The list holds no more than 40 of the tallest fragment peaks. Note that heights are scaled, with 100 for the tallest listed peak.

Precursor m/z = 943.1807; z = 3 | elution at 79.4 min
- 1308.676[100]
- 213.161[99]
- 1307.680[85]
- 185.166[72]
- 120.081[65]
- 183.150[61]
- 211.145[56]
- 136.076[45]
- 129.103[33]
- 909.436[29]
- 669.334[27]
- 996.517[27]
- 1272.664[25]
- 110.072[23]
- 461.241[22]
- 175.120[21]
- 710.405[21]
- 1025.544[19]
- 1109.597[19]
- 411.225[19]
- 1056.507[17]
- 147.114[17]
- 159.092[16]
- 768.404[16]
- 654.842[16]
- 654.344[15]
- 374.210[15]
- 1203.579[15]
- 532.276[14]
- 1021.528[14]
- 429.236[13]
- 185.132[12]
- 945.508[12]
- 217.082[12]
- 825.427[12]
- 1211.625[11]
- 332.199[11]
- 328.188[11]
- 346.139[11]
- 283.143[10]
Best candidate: no reliable match
Measured neutral mass: 2826.520 Da

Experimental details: Proteolysis was carried out with trypsin. The data were collected using HCD fragmentation.